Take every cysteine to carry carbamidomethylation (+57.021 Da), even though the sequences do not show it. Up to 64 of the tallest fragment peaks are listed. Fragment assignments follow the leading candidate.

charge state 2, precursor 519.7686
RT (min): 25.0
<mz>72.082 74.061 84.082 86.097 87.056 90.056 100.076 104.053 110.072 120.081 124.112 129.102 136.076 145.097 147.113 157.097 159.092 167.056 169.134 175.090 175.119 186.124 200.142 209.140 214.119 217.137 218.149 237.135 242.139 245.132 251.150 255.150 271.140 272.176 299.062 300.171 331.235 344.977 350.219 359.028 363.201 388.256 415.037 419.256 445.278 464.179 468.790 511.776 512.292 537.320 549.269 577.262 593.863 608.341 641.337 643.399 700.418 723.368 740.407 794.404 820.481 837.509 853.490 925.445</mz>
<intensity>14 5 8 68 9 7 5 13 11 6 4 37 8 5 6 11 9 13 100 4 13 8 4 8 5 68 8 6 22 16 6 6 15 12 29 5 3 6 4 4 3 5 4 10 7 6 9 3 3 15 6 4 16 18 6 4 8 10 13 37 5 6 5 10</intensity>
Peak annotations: 147.113 is y1; 218.149 is y2; 331.235 is y3; 388.256 is y4; 445.278 is y5; 608.341 is y6; 723.368 is y7; 794.404 is y8; 925.445 is y9; 245.132 is b2; 129.102 is y1-H2O; 200.142 is y2-H2O; 217.137 is a2; 84.082 is immonium K-NH3; 86.097 is immonium L/I; 104.053 is immonium M; 136.076 is immonium Y
Best match: LMADYGGIAK, 0.99
Monoisotopic mass: 1037.5216 Da | Precursor error: +1.0 ppm | Cleavages seen: 9 of 9 | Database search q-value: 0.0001 | Organism: Myxococcus xanthus | Order not fixed by the main ion series: none
Another precursor seems to contribute: WLVETVHR [z=2] - 175.119 is y1; 300.171 is b2; 512.292 is y4; 641.337 is y5; 740.407 is y6; 853.490 is y7

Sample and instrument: Biological source: Myxococcus xanthus DK 1622. Sample details: strain: DK1622 derivative. Digest: trypsin. The data come from Q Exactive.